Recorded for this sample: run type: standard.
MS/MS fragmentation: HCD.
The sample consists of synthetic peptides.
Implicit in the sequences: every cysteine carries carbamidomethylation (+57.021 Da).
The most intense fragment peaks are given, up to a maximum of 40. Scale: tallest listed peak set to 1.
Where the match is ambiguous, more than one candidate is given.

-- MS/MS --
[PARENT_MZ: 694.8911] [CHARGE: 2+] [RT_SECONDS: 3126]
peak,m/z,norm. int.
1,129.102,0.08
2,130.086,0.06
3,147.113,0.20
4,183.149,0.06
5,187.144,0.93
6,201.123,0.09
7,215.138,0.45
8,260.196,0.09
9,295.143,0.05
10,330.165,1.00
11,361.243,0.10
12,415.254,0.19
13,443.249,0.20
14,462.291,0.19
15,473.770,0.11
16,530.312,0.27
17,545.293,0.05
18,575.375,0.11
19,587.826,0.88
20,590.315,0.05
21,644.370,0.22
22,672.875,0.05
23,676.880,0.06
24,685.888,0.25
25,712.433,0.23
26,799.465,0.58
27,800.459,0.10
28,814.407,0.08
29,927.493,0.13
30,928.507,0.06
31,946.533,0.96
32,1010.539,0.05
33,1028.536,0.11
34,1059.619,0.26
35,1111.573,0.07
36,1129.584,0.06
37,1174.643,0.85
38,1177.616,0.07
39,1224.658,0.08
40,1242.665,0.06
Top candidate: TLDIFSHITTLK
How sure: very strong
Alternatives: none found
Chemical formula: C64H105N15O19
Calculated mass: 1387.7711 Da
Intensity explained: 93%
Cleavages seen: 11 of 11
Neutral mass: 1387.768 Da
Explained peaks:
330.165: b3+
946.533: y8+
187.144: a2+
587.826: y10++
1174.643: y10+
799.465: y7+
215.138: b2+
530.312: y9++
1059.619: y9+
685.888: parent-H2O++
712.433: y6+
644.370: y11++
443.249: b4+
147.113: y1+
415.254: a4+
462.291: y4+
927.493: b8+
473.770: y8++
575.375: y5+
1028.536: b9+
361.243: y3+
260.196: y2+
129.102: y1-H2O+
1224.658: b11-H2O+
814.407: b7+
1111.573: b10-H2O+
1129.584: b10+
1242.665: b11+
130.086: y1-NH3+
590.315: b5+